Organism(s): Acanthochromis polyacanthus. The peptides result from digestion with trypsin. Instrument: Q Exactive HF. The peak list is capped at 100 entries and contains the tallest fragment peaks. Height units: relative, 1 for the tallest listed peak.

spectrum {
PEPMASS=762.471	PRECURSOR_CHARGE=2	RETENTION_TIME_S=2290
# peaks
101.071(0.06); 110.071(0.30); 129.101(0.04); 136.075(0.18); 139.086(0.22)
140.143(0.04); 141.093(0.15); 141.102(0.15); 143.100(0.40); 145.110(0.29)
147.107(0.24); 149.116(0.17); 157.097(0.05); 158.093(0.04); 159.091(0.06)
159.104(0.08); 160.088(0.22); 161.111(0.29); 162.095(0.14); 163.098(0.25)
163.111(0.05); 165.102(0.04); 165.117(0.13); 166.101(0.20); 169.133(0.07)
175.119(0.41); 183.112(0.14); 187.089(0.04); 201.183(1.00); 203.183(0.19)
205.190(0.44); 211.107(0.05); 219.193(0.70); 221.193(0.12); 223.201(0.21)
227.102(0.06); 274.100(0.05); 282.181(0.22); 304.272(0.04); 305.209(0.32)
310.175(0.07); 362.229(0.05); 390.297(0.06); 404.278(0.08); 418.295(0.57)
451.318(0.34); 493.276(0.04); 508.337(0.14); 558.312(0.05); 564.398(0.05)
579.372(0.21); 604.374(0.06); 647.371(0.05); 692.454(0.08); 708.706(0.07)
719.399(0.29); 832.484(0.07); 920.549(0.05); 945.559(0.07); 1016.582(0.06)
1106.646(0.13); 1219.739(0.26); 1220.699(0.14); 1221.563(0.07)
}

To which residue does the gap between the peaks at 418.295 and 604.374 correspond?
The separation is 186.079, consistent with tryptophan (W) at residue mass 186.079.

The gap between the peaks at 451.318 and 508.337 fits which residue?
The spacing comes out at 57.019. That corresponds to glycine (G), residue mass 57.021.

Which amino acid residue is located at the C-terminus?
The residue is lysine (K).

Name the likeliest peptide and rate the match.
1) [+304.2054]-LWDLIAGK[+304.2054] [confident]

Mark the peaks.
imm. W 159.091, intact tag 305.209, a1 390.297, b1 418.295, y1 451.318, y2 508.337, y3 579.372, b2 604.374, y4 692.454, b3 719.399, b4 832.484, b5 945.559, y7 1106.646

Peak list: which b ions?
b1, b2, b3, b4 and b5.

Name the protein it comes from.
Pleiotropic regulator 1 (A0A3Q1EJW3), residues 355 to 362; it is shared, with other genes numbering 1.

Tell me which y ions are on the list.
y1, y2, y3, y4 and y7.

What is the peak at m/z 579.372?
The peak at m/z 579.372 is y3: the last 3 residues (AGK), charge 1+.